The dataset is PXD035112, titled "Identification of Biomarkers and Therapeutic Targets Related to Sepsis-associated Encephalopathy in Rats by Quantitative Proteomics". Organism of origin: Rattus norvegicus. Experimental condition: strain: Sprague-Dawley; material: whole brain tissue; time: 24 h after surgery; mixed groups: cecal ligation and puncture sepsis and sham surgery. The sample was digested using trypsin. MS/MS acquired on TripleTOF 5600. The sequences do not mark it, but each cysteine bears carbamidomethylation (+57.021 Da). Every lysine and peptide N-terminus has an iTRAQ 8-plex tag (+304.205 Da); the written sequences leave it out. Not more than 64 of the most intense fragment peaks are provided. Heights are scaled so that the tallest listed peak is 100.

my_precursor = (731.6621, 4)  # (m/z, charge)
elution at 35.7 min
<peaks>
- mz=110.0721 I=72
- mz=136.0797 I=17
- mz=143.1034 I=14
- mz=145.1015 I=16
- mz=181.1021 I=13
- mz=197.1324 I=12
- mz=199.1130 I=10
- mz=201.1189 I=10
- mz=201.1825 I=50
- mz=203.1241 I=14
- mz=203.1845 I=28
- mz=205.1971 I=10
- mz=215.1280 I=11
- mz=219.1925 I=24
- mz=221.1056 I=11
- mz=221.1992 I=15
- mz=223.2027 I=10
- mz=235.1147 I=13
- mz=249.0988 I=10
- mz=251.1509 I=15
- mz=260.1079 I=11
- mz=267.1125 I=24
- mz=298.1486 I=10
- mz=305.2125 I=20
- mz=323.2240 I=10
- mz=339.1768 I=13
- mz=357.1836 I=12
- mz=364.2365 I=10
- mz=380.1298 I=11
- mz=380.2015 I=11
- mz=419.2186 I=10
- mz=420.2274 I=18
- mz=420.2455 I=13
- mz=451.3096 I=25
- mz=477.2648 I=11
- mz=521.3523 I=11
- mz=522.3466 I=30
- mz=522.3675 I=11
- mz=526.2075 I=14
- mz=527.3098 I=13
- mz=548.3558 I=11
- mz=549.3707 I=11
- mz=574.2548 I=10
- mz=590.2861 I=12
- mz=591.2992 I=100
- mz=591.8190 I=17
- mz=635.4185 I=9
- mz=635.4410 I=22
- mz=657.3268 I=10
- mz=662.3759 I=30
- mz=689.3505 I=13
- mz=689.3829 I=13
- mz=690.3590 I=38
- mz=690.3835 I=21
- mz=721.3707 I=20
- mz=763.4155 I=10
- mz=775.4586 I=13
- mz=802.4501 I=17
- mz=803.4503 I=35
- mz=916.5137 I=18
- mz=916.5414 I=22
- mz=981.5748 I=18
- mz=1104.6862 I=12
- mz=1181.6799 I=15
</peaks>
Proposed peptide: DGNVLLHEMQIQHPTASLIAK
Est. probability: 0.60
Lower-ranked matches: DGNVLLHEMQIQHPTASIIAK - 0.35
I/L variants: identical fragment masses.
Annotation, assuming the first:
* 110.0721 = imm H
* 305.2125 = intact tag
* 420.2455 = b1
* 451.3096 = y1
* 477.2648 = b2
* 522.3466 = y2
* 526.2075 = int. HEMQ
* 527.3098 = b7^2
* 591.2992 = b3
* 591.8190 = b8^2
* 635.4410 = y3
* 662.3759 = a4
* 690.3835 = b4
* 721.3707 = b10^2
* 775.4586 = a5
* 803.4503 = b5
* 916.5414 = b6
* 1104.6862 = y8